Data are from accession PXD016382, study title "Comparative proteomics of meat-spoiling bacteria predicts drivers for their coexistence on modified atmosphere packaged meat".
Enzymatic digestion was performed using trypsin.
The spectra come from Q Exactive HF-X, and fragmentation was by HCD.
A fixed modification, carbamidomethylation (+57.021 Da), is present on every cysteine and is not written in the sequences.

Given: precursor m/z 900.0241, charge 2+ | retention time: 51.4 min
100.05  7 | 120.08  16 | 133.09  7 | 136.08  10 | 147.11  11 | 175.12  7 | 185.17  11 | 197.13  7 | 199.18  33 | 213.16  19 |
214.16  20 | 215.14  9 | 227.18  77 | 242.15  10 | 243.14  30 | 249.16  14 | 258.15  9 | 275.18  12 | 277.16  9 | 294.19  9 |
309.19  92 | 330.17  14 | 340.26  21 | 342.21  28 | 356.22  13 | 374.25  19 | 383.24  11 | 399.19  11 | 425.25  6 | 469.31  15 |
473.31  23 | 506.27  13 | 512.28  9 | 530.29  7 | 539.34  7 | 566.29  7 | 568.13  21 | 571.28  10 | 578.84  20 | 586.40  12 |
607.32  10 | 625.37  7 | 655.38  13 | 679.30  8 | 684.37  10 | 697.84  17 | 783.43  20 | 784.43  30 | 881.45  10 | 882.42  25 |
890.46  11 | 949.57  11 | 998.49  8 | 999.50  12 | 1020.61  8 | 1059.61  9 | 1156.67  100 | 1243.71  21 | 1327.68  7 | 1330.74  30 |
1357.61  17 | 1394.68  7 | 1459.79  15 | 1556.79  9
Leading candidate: LLLESSPGSTEVIVVQK
ID confidence: 0.99
Monoisotopic mass: 1798.0088 Da | Explained intensity: 45% | Precursor neutral mass: 1798.034 Da
Interpreted peaks: 147.11 -> y(1); 199.18 -> a(2); 227.18 -> b(2); 258.15 -> y(2)-NH3; 275.18 -> y(2); 330.17 -> internal LES; 340.26 -> b(3); 342.21 -> internal EVI; 356.22 -> internal LLE; 374.25 -> y(3); 469.31 -> b(4); 473.31 -> y(4); 571.28 -> internal PGSTEV; 578.84 -> y(11)++; 586.40 -> y(5); 625.37 -> b(6)-H2O; 1059.61 -> y(10); 1156.67 -> y(11); 1243.71 -> y(12); 1330.74 -> y(13); 1459.79 -> y(14)